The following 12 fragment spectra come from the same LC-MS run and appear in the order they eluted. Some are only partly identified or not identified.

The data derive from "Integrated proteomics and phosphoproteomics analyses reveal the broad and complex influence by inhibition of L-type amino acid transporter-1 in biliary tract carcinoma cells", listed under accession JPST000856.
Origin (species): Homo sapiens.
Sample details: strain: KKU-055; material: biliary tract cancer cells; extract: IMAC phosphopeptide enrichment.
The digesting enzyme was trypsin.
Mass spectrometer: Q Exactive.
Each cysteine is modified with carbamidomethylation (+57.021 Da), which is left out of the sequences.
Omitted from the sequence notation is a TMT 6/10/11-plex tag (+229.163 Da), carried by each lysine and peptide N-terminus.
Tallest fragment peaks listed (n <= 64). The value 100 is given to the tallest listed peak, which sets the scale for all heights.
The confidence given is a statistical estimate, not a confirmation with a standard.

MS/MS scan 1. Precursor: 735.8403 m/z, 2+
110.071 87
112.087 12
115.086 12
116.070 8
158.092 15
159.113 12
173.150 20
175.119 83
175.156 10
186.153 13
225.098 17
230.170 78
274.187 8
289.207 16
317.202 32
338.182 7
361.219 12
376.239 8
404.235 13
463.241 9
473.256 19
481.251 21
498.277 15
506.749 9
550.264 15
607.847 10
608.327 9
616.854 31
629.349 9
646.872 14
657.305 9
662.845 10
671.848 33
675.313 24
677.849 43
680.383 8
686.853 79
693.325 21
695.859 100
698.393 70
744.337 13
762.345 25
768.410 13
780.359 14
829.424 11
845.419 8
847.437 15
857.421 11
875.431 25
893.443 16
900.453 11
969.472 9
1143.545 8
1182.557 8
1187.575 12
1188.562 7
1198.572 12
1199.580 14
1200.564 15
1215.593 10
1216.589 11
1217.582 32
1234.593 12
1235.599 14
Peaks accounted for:
* 175.12 = y1 +R
* 274.19 = y2 +V
* 361.22 = y3 +S
* 498.28 = y4 +H
* 698.39 = y6 +SI
* 900.45 = y8 +SD
* 317.20 = b1 +S
* 404.24 = b2 +S
* 158.09 = y1-NH3
* 481.25 = y4-NH3
* 680.38 = y6-H2O
* 969.47 = y9-H3PO4
* 473.26 = b3-H3PO4
* 675.31 = b5-H3PO4
* 762.35 = b6-H3PO4
* 875.43 = b7-H3PO4
* 506.75 = b8-H3PO4++
* 550.26 = b9-H3PO4++
* 289.21 = a1
* 376.24 = a2
* 686.85 = precursor-H3PO4++
* 225.10 = int(HS)
* 338.18 = int(SIH)
* 110.07 = Imm-H
* 112.09 = Imm-R-NH3
* 230.17 = whole tag
Peptide call: SSS[Phospho]SDSIHSVR
How sure: 95%
Competing matches: nothing close
Explained intensity: 53%
Organism: Homo sapiens

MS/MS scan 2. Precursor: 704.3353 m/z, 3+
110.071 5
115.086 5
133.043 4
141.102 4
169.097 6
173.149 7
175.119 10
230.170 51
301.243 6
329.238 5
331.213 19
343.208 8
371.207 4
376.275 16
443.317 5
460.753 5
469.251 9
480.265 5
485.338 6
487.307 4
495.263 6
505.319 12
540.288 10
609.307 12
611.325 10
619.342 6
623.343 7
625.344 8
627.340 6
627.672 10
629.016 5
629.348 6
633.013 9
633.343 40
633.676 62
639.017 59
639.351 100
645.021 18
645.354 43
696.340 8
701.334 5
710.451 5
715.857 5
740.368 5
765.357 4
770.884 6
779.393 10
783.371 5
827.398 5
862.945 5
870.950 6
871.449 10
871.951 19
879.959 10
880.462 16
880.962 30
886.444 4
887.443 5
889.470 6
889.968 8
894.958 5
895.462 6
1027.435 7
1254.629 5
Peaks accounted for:
* 376.28 = y1 +K
* 505.32 = y2 +E
* 331.21 = y3++ +R
* 460.75 = y6++ +SGD
* 329.24 = b1 +V
* 485.34 = b2 +R
* 895.46 = b6
* 487.31 = y2-H2O
* 495.26 = y7-H3PO4++
* 710.45 = b5-H3PO4
* 301.24 = a1
* 230.17 = whole tag
Peptide call: VRGVS[Phospho]SES[Phospho]SGDREK
How sure: 45%
Competing matches: VRGVSS[Phospho]ES[Phospho]SGDREK, 30%; VRGVS[Phospho]SESS[Phospho]GDREK, 5%

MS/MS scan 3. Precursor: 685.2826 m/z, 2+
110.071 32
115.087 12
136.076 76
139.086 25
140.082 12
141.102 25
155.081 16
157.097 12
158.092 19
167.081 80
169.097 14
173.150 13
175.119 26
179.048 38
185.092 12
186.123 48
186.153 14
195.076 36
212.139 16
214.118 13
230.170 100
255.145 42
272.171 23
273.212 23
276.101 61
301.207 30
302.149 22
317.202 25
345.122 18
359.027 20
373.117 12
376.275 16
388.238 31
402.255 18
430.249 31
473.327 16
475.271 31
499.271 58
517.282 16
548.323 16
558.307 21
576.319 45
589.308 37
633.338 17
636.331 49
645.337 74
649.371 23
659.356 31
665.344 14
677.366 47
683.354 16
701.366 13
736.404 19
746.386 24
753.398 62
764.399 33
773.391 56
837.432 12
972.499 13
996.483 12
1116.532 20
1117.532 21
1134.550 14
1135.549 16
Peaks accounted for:
* 179.05 = y1 +C
* 276.10 = y2 +P
* 317.20 = b1 +S
* 388.24 = b2 +A
* 475.27 = b3 +S
* 576.32 = b4 +T
* 677.37 = b5 +T
* 764.40 = b6 +S
* 345.12 = y3-H3PO4
* 558.31 = b4-H2O
* 659.36 = b5-H2O
* 746.39 = b6-H2O
* 996.48 = b8-H3PO4
* 548.32 = a4
* 649.37 = a5
* 736.40 = a6
* 136.08 = Imm-Y
* 230.17 = whole tag
Peptide call: SASTTSYS[Phospho]PC
How sure: 99%
Competing matches: nothing close
Explained intensity: 35%
Organism: Homo sapiens

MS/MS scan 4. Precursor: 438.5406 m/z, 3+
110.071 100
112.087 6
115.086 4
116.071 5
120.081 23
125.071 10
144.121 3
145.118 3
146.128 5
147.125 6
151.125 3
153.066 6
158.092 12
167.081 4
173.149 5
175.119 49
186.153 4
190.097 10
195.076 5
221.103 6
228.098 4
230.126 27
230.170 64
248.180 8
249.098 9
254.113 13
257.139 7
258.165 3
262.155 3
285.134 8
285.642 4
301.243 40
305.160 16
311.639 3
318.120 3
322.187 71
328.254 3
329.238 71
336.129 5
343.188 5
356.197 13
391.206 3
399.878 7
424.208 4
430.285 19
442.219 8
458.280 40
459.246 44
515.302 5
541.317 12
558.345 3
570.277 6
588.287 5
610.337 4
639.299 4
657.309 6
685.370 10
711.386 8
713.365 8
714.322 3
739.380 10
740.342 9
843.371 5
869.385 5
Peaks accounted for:
* 175.12 = y1 +R
* 322.19 = y2 +F
* 459.25 = y3 +H
* 230.13 = y3++
* 588.29 = y4 +E
* 329.24 = b1 +V
* 458.28 = b2 +E
* 158.09 = y1-NH3
* 305.16 = y2-NH3
* 442.22 = y3-NH3
* 570.28 = y4-H2O
* 285.64 = y4-H2O++
* 657.31 = y5-H3PO4
* 541.32 = b3-H2O
* 301.24 = a1
* 430.29 = a2
* 257.14 = int(HF-CO)
* 285.13 = int(HF)
* 110.07 = Imm-H
* 112.09 = Imm-R-NH3
* 120.08 = Imm-F
* 230.17 = whole tag
Peptide call: VETS[Phospho]EHFR
How sure: 55%
Competing matches: VET[Phospho]SEHFR, 45%
Organism: Homo sapiens

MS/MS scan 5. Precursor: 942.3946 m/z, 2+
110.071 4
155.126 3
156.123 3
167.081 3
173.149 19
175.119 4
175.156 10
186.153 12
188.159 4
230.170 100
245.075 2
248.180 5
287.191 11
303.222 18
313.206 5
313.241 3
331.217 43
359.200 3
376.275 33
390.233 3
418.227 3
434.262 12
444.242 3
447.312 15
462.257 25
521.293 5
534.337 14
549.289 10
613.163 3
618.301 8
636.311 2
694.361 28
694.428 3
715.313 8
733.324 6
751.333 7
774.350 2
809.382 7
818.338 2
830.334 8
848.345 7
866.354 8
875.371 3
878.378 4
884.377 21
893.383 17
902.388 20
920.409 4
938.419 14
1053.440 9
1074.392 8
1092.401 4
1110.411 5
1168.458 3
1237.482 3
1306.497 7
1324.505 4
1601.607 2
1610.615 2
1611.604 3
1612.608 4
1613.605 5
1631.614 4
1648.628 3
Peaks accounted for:
* 376.28 = y1 +K
* 447.31 = y2 +A
* 331.22 = b1 +T
* 462.26 = b2 +M
* 549.29 = b3 +S
* 444.24 = b2-H2O
* 303.22 = a1
* 434.26 = a2
* 521.29 = a3
* 230.17 = whole tag
Peptide call: TMSS[Phospho]DDEDCSAK
How sure: 98%
Competing matches: nothing close
Explained intensity: 42%
Organism: Homo sapiens

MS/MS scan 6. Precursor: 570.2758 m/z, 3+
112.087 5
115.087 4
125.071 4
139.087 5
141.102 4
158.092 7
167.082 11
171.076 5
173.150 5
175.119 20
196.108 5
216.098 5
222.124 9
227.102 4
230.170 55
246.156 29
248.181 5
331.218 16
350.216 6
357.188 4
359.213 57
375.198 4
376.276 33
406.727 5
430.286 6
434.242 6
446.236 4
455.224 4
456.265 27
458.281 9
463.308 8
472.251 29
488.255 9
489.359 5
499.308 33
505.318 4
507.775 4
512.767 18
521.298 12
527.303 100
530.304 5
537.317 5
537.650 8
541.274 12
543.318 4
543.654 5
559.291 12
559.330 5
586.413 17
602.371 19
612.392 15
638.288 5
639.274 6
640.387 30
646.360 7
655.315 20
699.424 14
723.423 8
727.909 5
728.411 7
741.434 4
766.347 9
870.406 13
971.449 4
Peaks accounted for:
* 175.12 = y1 +R
* 246.16 = y2 +A
* 375.20 = y3 +E
* 472.25 = y4 +P
* 359.21 = b1 +E
* 456.27 = b2 +P
* 527.30 = b3 +A
* 640.39 = b4 +I
* 741.43 = b5 +T
* 158.09 = y1-NH3
* 357.19 = y3-H2O
* 455.22 = y4-NH3
* 541.27 = y5-H3PO4
* 655.32 = y6-H3PO4
* 870.41 = y8-H3PO4
* 971.45 = y9-H3PO4
* 723.42 = b5-H2O
* 331.22 = a1
* 499.31 = a3
* 612.39 = a4
* 216.10 = int(SQ)
* 227.10 = int(PE)
* 112.09 = Imm-R-NH3
* 230.17 = whole tag
Peptide call: EPAITSQNS[Phospho]PEAR
How sure: 98%
Competing matches: nothing close
Explained intensity: 61%
Organism: Homo sapiens

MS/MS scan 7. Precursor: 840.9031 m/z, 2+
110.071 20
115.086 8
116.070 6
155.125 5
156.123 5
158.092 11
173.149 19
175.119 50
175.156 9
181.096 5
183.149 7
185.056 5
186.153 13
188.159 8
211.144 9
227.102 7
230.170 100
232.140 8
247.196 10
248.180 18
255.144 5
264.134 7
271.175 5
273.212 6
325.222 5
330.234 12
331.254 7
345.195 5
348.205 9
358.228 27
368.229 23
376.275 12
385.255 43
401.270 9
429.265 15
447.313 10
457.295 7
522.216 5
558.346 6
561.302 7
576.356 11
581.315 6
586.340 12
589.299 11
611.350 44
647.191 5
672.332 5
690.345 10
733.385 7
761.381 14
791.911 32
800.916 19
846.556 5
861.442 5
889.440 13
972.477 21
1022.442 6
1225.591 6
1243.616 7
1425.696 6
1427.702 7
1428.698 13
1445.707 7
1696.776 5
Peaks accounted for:
* 175.12 = y1 +R
* 385.26 = y3 +PL
* 611.35 = y5 +PE
* 358.23 = b1 +Q
* 429.27 = b2 +A
* 589.30 = b3 +C
* 690.35 = b4 +T
* 761.38 = b5 +A
* 889.44 = b6 +Q
* 158.09 = y1-NH3
* 271.18 = y2-NH3
* 368.23 = y3-NH3
* 1225.59 = y11-H3PO4
* 672.33 = b4-H2O
* 972.48 = b7-H3PO4
* 330.23 = a1
* 401.27 = a2
* 561.30 = a3
* 733.39 = a5
* 861.44 = a6
* 791.91 = precursor-H3PO4++
* 183.15 = int(PL-CO)
* 211.14 = int(PL)
* 227.10 = int(PE)
* 230.17 = whole tag
Peptide call: QACTAQT[Phospho]PEPLR
How sure: 99%
Competing matches: nothing close
Explained intensity: 60%
Organism: Homo sapiens

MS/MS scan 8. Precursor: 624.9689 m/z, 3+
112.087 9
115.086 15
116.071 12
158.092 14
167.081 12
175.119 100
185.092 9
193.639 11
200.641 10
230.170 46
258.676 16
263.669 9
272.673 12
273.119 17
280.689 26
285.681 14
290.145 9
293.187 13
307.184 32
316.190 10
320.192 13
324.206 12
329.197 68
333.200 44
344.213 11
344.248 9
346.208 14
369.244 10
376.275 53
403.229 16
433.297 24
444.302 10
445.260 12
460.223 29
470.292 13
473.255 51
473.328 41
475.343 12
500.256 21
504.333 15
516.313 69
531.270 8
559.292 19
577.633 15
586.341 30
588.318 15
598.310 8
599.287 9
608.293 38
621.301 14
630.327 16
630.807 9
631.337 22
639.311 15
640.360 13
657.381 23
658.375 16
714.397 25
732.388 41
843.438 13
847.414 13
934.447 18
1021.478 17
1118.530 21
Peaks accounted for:
* 175.12 = y1 +R
* 290.15 = y2 +D
* 403.23 = y3 +L
* 516.31 = y4 +L
* 631.34 = y5 +D
* 732.39 = y6 +T
* 847.41 = y7 +D
* 934.45 = y8 +S
* 1021.48 = y9 +S
* 1118.53 = y10 +P
* 193.64 = b1++ +R
* 158.09 = y1-NH3
* 273.12 = y2-NH3
* 470.29 = b2-NH3
* 285.68 = b3-H3PO4++
* 657.38 = b4-H3PO4
* 329.20 = b4-H3PO4++
* 112.09 = Imm-R-NH3
* 230.17 = whole tag
Peptide call: RTT[Phospho]SPSSDTDLLDR
How sure: 60%
Competing matches: RTTS[Phospho]PSSDTDLLDR, 35%; RT[Phospho]TSPSSDTDLLDR, 5%
Organism: Homo sapiens

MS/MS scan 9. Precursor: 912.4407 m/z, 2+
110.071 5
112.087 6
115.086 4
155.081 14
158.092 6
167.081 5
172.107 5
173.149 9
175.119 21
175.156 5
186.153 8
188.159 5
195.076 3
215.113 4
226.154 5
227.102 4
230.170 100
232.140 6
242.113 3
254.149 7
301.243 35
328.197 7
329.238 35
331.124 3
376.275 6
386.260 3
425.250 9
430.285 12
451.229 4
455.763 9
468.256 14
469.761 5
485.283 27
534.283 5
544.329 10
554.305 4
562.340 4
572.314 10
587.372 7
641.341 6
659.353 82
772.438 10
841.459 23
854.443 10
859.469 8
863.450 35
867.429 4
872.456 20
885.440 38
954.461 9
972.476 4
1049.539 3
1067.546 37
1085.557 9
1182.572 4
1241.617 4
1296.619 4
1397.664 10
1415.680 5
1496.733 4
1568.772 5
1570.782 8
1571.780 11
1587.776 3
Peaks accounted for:
* 175.12 = y1 +R
* 232.14 = y2 +G
* 485.28 = y5 +PGV
* 572.31 = y6 +S
* 329.24 = b1 +V
* 430.29 = b2 +T
* 544.33 = b3 +N
* 659.35 = b4 +D
* 772.44 = b5 +I
* 859.47 = b6 +S
* 1085.56 = b8 +PE
* 158.09 = y1-NH3
* 215.11 = y2-NH3
* 468.26 = y5-NH3
* 554.31 = y6-H2O
* 867.43 = y9-H3PO4
* 954.46 = y10-H3PO4
* 1182.57 = y12-H3PO4
* 1296.62 = y13-H3PO4
* 1397.66 = y14-H3PO4
* 641.34 = b4-H2O
* 841.46 = b6-H2O
* 1067.55 = b8-H2O
* 1241.62 = b10-H3PO4
* 301.24 = a1
* 863.45 = precursor-H3PO4++
* 155.08 = int(PG)
* 227.10 = int(PE)
* 242.11 = int(SPG)
* 254.15 = int(PGV)
* 331.12 = int(TND)
* 112.09 = Imm-R-NH3
* 230.17 = whole tag
Peptide call: VTNDISPES[Phospho]SPGVGR
How sure: 55%
Competing matches: VTNDISPESS[Phospho]PGVGR, 25%; VTNDIS[Phospho]PESSPGVGR, 15%
Organism: Homo sapiens

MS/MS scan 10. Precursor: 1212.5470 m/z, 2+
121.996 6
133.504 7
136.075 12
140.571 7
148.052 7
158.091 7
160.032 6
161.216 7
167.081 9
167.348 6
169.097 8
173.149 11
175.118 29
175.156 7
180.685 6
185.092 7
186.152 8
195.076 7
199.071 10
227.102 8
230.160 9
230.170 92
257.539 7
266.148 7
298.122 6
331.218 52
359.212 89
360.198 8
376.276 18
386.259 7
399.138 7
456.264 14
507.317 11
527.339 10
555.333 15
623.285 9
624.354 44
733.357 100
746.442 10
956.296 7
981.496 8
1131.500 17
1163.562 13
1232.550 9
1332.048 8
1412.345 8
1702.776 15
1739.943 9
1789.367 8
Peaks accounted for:
* 175.12 = y1 +R
* 360.20 = y4 +GAG
* 733.36 = y9
* 1131.50 = y13
* 1232.55 = y14 +T
* 1702.78 = y18
* 359.21 = b1 +E
* 456.26 = b2 +P
* 555.33 = b3 +V
* 158.09 = y1-NH3
* 624.35 = b4-H3PO4
* 981.50 = b7-H3PO4
* 331.22 = a1
* 527.34 = a3
* 1163.56 = precursor-H3PO4++
* 227.10 = int(PE)
* 230.17 = whole tag
Peptide call: EPVS[Phospho]PMELTGPEDGAASSGAGR
How sure: 90%
Competing matches: nothing close
Explained intensity: 67%
Organism: Homo sapiens

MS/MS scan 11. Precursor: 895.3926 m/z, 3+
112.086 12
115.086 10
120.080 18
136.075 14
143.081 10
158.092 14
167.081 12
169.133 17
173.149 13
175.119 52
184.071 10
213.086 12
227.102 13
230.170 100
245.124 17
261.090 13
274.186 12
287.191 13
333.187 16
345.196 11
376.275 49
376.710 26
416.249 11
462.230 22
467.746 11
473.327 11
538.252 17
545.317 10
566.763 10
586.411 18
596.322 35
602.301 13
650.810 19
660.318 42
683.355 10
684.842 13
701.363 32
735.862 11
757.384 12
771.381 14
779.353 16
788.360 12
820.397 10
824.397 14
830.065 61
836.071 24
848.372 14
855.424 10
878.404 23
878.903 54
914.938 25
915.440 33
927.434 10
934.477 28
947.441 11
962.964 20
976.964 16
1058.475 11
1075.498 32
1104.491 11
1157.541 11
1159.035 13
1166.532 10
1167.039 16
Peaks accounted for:
* 175.12 = y1 +R
* 333.19 = y3 +AS
* 462.23 = y4 +E
* 779.35 = y7 +STE
* 416.25 = b1 +W
* 660.32 = b3 +ED
* 1075.50 = b7
* 538.25 = b7++
* 566.76 = b8++ +G
* 158.09 = y1-NH3
* 245.12 = y2-NH3
* 848.37 = y8-H3PO4
* 947.44 = y9-H3PO4
* 1058.48 = b7-NH3
* 650.81 = b10-H3PO4++
* 735.86 = b12-H3PO4++
* 771.38 = b13-H3PO4++
* 112.09 = Imm-R-NH3
* 230.17 = whole tag
Peptide call: WEDGSRDGVS[Phospho]LGAVS[Phospho]STEEASR
How sure: 80%
Competing matches: WEDGSRDGVS[Phospho]LGAVSS[Phospho]TEEASR, 5%
Organism: Homo sapiens

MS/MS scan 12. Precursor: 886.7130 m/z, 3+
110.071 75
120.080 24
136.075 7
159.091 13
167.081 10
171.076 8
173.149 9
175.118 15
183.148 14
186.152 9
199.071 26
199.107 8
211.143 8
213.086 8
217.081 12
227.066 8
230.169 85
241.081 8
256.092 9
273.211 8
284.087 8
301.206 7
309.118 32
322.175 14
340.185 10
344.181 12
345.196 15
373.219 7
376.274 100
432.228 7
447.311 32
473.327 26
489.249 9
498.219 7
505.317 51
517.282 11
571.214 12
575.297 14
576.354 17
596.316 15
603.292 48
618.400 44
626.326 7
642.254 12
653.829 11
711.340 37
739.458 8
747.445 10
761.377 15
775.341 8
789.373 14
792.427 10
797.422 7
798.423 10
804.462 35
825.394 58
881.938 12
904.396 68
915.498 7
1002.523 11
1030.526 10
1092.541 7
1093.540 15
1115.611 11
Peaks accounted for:
* 376.27 = y1 +K
* 505.32 = y2 +E
* 618.40 = y3 +L
* 747.45 = y4 +E
* 804.46 = y5 +G
* 345.20 = b1 +D
* 432.23 = b2 +S
* 489.25 = b3 +G
* 603.29 = b4 +N
* 789.37 = b5 +W
* 904.40 = b6 +D
* 915.50 = y6-H2O
* 1002.52 = y7-H3PO4
* 1115.61 = y8-H3PO4
* 575.30 = a4
* 761.38 = a5
* 159.09 = Imm-W
* 230.17 = whole tag
Peptide call: DSGNWDTS[Phospho]GSELS[Phospho]EGELEK
How sure: 50%
Competing matches: DSGNWDT[Phospho]SGSELS[Phospho]EGELEK, 25%; DSGNWDTSGS[Phospho]ELS[Phospho]EGELEK, 20%
Organism: Homo sapiens